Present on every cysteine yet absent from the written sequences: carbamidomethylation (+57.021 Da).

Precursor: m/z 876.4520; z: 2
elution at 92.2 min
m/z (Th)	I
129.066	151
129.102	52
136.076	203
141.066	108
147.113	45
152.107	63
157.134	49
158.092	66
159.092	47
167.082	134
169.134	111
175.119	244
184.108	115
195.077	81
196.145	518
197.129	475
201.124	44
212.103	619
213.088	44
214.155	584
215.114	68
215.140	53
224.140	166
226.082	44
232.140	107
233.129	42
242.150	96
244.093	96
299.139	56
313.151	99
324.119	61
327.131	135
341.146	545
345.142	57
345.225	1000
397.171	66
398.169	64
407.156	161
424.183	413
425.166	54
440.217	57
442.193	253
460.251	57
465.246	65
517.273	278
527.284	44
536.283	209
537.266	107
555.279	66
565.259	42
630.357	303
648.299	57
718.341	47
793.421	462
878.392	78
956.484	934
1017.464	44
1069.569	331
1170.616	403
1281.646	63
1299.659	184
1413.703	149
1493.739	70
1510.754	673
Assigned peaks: [(136.076, "imm(Y)"), (158.092, "y1-NH3+"), (175.119, "y1+"), (184.108, "internal PN-CO"), (197.129, "internal TI-H2O"), (212.103, "internal PN"), (214.155, "a2+"), (215.114, "y2-NH3+"), (215.140, "internal TI"), (224.140, "b2-H2O+"), (226.082, "internal NE-H2O"), (232.140, "y2+"), (242.150, "b2+"), (244.093, "internal NE"), (299.139, "internal YY-CO"), (327.131, "internal YY"), (341.146, "internal PNE"), (345.142, "internal NET"), (345.225, "y3+"), (440.217, "internal IYY"), (442.193, "internal PNET"), (460.251, "y4+"), (517.273, "y5+"), (555.279, "internal PNETI"), (565.259, "b5-NH3+"), (630.357, "y6+"), (718.341, "internal PNETIY"), (793.421, "y7+"), (956.484, "y8+"), (1069.569, "y9+"), (1170.616, "y10+"), (1281.646, "y11-H2O+"), (1299.659, "y11+"), (1413.703, "y12+"), (1493.739, "y13-NH3+"), (1510.754, "y13+")]
Match: QLPNETIYYLGDIGR [secure, 99%]
Theoretical neutral mass: 1750.8890 Da; Matched intensity: 75%; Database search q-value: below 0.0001; Protein match: Glutamate racemase (murI, P63637); Location: 24-38; Taxon: Staphylococcus aureus; Neutral mass: 1750.889 Da; Residues the ladder does not order: Q1-L2

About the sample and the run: The sample comes from Staphylococcus aureus. The sample: strain: SA191REV (sequence type 239); material: cells; medium: LB. Peptides were generated by digestion with trypsin. The mass spectrometer used for acquisition was Q Exactive HF.